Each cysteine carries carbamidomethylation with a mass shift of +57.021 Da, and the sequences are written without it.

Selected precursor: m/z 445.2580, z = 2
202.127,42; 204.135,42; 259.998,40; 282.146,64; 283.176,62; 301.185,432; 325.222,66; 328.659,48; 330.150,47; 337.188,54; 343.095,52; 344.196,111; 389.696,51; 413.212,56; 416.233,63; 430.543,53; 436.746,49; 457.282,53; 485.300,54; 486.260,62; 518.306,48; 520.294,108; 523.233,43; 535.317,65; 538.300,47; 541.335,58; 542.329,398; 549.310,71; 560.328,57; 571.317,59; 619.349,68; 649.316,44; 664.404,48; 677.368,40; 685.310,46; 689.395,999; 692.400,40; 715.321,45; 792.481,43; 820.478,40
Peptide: SIFGLAPGK 99%
Formula: C42H68N10O11
Theoretical neutral mass: 888.5069 Da
Bonds covered: 6 of 8
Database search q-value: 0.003
Peak assignments:
- y2, 204.135
- y3-H2O, 283.176
- y3, 301.185
- p-NH3++, 436.746
- y5, 485.300
- b5, 518.306
- y6, 542.329
- b6-H2O, 571.317
- y7, 689.395

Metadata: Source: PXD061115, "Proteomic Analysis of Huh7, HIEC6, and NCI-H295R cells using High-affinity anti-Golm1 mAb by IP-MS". Species: Homo sapiens. Experimental condition: strain: HIEC-6; treatment: anti-Golm1 (GP73) antibody pull-down; extract: immunoprecipitation. The sample was digested using trypsin. Data acquired on Bruker Daltonics timsTOF series.